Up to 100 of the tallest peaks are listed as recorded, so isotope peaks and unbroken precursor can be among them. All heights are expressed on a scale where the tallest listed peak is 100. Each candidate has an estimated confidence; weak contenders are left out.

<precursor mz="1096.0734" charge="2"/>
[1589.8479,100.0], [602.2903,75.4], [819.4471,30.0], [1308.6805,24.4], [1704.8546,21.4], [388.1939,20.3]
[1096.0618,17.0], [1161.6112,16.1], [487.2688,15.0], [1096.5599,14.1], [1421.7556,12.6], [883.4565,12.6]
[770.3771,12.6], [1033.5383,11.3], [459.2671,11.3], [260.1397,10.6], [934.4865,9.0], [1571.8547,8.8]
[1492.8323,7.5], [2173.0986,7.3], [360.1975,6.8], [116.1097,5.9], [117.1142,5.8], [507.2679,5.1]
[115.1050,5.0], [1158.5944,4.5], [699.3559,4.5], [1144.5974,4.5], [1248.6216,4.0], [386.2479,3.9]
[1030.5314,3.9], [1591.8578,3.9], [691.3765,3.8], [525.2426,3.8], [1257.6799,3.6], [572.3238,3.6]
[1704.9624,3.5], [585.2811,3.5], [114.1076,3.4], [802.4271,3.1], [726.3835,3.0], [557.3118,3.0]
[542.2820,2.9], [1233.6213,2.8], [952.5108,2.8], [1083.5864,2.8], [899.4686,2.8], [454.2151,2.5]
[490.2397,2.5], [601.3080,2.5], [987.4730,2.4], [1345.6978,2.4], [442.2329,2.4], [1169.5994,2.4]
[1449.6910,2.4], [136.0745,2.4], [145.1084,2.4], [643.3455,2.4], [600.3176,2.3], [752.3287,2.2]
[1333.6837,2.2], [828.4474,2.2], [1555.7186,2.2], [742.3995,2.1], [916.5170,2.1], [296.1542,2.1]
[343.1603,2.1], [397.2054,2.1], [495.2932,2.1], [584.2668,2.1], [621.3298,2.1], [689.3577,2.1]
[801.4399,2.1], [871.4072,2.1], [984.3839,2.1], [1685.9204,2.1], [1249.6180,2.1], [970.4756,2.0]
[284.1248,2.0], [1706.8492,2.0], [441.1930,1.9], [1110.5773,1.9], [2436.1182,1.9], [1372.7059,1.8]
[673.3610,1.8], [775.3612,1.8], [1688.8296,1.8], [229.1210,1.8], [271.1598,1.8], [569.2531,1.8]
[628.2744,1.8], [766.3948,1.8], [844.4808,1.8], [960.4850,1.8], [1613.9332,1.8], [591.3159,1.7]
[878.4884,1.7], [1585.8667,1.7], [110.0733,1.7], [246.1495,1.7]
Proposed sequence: [iTRAQ4plex]-DQVDPALFQVDQAIFNAR
Assignment confidence: 0.99
Could also be: none close
Modified residues: an iTRAQ 4-plex tag on the N-terminus
Formula: C95[13C]3H151N26[15N]O30
Calculated mass: 2190.1191 Da
Intensity explained: 76%
Taxon: Acidithiobacillus ferrooxidans
Peak identities: 114.11: tag reporter | 115.11: tag reporter | 116.11: tag reporter | 117.11: tag reporter | 145.11: cleaved tag | 260.14: b1 | 284.12: internal DPA | 343.16: internal QVD | 360.20: y3 | 388.19: b2 | 397.21: internal DPAL | 459.27: a3 | 487.27: b3 | 490.24: y4-17 | 507.27: y4 | 557.31: internal PALFQ | 602.29: b4 | 691.38: y6 | 699.36: b5 | 770.38: b6 | 802.43: y7-17 | 819.45: y7 | 883.46: b7 | 934.49: y8 | 1030.53: b8 | 1033.54: y9 | 1096.06: precursor^2 | 1096.56: precursor^2 13C | 1144.60: y10-17 | 1158.59: b9 | 1161.61: y10 | 1257.68: b10 | 1308.68: y11 | 1372.71: b11 | 1421.76: y12 | 1571.85: y14-18 | 1589.85: y14 | 1704.85: y15

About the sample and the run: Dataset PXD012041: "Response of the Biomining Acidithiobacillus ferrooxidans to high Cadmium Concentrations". Source organism: Acidithiobacillus ferrooxidans ATCC 53993. The protease here was trypsin. Instrument: TripleTOF 5600.